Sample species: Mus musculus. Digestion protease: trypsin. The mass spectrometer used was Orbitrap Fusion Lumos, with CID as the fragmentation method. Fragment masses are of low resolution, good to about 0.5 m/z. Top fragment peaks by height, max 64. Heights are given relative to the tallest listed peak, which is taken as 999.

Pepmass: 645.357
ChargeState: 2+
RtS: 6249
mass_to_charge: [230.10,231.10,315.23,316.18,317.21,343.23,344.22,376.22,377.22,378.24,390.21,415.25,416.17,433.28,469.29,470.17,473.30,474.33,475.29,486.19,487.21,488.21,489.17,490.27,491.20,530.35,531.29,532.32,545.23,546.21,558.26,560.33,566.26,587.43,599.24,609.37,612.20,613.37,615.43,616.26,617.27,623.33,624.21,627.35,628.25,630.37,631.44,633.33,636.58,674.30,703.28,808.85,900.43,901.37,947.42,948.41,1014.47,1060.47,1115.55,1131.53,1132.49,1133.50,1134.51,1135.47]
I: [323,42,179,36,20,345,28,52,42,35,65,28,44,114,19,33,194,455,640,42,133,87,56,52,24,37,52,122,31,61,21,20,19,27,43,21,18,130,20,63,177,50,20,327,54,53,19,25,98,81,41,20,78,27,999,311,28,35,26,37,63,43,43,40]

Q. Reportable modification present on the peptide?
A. Yes, it carries a TMT 6/10/11-plex tag on the N-terminus.

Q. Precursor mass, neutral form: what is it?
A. Subtract 1.00728 from the m/z and multiply the result by 2: 1288.699 Da.

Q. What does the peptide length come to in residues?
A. The peptide is 9 residues long.

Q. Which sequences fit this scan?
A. [TMT6plex]-LPFSPENTR (98%)

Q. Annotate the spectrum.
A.
947.42: y8
474.33: y8 2+
343.23: b1
948.41: y8 M+1
315.23: a1
636.58: prec-H2O 2+
674.30: b4
900.43: b6
390.21: y3
616.26: y5
599.24: y5-NH3
703.28: y6
1014.47: b7
901.37: b6 M+1
587.43: b3
1115.55: b8

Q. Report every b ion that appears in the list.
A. b1, b3, b4, b6, b7 and b8.